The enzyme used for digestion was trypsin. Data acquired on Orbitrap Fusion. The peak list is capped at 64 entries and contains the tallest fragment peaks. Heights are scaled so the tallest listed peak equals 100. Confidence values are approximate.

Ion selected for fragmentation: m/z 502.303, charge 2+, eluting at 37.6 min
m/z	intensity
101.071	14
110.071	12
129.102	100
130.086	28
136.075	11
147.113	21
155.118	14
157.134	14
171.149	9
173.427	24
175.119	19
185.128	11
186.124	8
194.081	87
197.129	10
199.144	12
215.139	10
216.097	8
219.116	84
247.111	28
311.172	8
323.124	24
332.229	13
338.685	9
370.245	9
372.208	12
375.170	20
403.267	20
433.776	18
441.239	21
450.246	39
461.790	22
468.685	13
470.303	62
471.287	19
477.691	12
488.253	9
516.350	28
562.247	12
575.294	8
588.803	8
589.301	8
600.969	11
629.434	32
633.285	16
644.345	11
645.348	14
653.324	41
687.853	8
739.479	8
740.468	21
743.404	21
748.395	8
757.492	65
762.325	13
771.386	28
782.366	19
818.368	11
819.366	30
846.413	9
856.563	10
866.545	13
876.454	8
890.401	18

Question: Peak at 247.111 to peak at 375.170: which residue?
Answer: gap=128.059; residue=glutamine (Q); residue mass=128.059

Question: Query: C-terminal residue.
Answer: K, that is, lysine.

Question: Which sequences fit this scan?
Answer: M[Oxidation]VQIIAGKK
Reliability: very high, 99%

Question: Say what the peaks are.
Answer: 129.102 = y1-H2O+, 219.116 = a2+, 757.492 = y7+, 470.303 = parent-CH4SO++, 629.434 = y6+, 516.350 = y5+, 130.086 = y1-NH3+, 247.111 = b2+, 740.468 = y7-NH3+, 147.113 = y1+, 375.170 = b3+, 403.267 = y4+, 101.071 = imm(Q), 332.229 = y3+, 856.563 = y8+, 488.253 = b4+, 370.245 = int(IAGK), 311.172 = b3-CH4SO+

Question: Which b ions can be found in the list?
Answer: b2, b3 and b4.

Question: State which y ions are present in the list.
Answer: y1, y3, y4, y5, y6, y7 and y8.

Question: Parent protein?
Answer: Twitching motility protein PilT (ABID13_001349, A0A3E2VHD8, Enterocloster citroniae), residues 1 to 9; it is shared, with other genes numbering 1.

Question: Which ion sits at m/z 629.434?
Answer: The identity of the m/z 629.434 peak is y6+: the last 6 residues (IIAGKK), charge 1+.